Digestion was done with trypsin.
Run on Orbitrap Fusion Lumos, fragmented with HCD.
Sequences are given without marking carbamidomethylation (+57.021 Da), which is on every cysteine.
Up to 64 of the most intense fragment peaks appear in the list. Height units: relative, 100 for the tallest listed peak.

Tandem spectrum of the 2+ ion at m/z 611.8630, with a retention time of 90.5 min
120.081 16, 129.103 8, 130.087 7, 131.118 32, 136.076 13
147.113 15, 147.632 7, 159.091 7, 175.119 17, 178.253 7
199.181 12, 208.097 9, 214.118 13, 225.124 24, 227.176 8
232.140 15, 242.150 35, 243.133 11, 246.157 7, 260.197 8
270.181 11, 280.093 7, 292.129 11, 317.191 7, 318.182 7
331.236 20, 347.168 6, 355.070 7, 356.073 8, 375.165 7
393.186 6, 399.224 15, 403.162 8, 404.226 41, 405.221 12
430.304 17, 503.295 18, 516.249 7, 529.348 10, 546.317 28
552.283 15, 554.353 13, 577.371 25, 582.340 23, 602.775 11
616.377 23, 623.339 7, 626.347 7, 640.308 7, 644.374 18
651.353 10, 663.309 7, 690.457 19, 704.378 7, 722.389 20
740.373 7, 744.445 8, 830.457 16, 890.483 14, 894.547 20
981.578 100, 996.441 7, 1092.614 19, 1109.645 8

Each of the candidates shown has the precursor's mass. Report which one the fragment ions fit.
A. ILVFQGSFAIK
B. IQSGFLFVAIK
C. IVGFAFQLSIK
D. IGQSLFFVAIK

B; IQSGFLFVAIK. Matches (b and y ions) = 5 for A, 10 for B, 4 for C and 6 for D.

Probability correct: 0.99
Fragment annotation: F immonium = 120.081 | y(1)-H2O = 129.103 | y(1)-NH3 = 130.087 | y(1) = 147.113 | b(2)-NH3 = 225.124 | b(2) = 242.150 | y(2) = 260.197 | internal SGF = 292.129 | internal GFL = 318.182 | y(3) = 331.236 | y(4) = 430.304 | b(5)-NH3 = 516.249 | y(10)-H2O^2 = 546.317 | y(5) = 577.371 | y(6) = 690.457 | y(8) = 894.547 | y(9) = 981.578 | y(10)-NH3 = 1092.614 | y(10) = 1109.645
Looks chimeric with: RPGTGIPPNLWDVVVGR (3+), giving y(1) = 175.119 | y(2) = 232.140 | y(5) = 529.348 | b(6) = 582.340 | y(6) = 644.374 | y(7) = 830.457 | b(9) = 890.483